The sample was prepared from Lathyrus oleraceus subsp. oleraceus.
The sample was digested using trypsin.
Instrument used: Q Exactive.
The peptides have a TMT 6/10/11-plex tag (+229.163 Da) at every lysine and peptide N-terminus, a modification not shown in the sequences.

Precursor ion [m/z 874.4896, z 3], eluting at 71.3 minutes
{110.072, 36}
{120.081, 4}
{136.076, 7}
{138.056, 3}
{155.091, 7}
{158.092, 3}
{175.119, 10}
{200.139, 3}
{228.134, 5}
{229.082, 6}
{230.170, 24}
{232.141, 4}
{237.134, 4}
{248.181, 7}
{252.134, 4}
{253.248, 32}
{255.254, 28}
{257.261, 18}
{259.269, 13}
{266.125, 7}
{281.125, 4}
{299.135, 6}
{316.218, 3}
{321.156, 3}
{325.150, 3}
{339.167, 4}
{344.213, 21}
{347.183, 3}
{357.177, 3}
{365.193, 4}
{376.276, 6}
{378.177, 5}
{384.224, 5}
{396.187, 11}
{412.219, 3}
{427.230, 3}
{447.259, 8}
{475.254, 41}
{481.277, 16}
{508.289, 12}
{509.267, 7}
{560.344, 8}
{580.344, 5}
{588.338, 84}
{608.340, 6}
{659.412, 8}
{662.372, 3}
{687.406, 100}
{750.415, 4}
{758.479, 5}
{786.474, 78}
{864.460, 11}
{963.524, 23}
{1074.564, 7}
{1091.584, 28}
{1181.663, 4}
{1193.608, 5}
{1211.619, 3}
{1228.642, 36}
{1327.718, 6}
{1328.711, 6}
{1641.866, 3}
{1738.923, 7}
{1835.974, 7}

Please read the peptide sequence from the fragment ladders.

A precursor at m/z 874.4896 with charge 3+ means a neutral mass of 2620.447 Da.

y series, read from the C-terminus, starting from water plus a proton (19.018):
y1 175.119: +156.101 = R
y2 232.141: +57.022 = G
y4 508.289: +276.148 = tentatively L/I + Y, order unknown
y6 750.415: +242.126 = tentatively E + L/I, order unknown
y7 864.460: +114.045 = N
y8 963.524: +99.064 = V
y9 1091.584: +128.060 = Q
y10 1228.642: +137.058 = H
y11 1327.718: +99.076 = V
y? 1641.866: +314.148 = tentatively Q + W, order unknown
y? 1738.923: +97.057 = P
y? 1835.974: +97.051 = P
Delta mass, final y ion to intact peptide (MH+): 785.48 = an unread stretch

For the b series, read from the N-terminus and start from a proton (1.007):
b1 344.213: +343.206 = N with the terminal +229.16
b2 475.254: +131.041 = M
b3 588.338: +113.084 = L/I
b4 687.406: +99.068 = V
b5 786.474: +99.068 = V
b? 1181.663: +395.189 = an unread stretch

Across the two ladders, b 1181.663 to the complement of y 1641.866: 201.07 = tentatively N + S, order unknown
Across the two ladders, b 1181.663 to the complement of y 1327.718: 113.08 = L/I

That gives NMLVVPP{201.07}LVHQVN{242.126}{276.148}GR; these steps do not settle the rest. Any L could be I.

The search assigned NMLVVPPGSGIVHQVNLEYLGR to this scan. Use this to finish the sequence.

GSG weighs 201.075, for the gap of 201.07.
LE weighs 242.127, for the gap of 242.126.
YL weighs 276.147, for the gap of 276.148.
The peptide's calculated mass is 2620.436 Da.

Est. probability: 99%
Fragment matches: b4 at 687.406; b3 at 588.338; b5 at 786.474; b2 at 475.254; y10 at 1228.642; H immonium at 110.072; y9 at 1091.584; whole tag at 230.170; y8 at 963.524; b1 at 344.213; y4 at 508.289; int PPGSG at 396.187; y7 at 864.460; y1 at 175.119; a2 at 447.259; a3 at 560.344; a4 at 659.412; y16 at 1738.923; int HQ at 266.125; Y immonium at 136.076; y9-NH3 at 1074.564; y17 at 1835.974; int PGSG at 299.135; y11+i at 1328.711; y11 at 1327.718; a5 at 758.479; int QV at 228.134; int VHQ at 365.193; b10 at 1181.663; y2 at 232.141; y6 at 750.415; int PPG at 252.134; int VH at 237.134; int PPGS at 339.167; y1-NH3 at 158.092; int PGSGI at 412.219; y15 at 1641.866; a1 at 316.218; int QV-CO at 200.139; y10-NH3 at 1211.619; int NLE at 357.177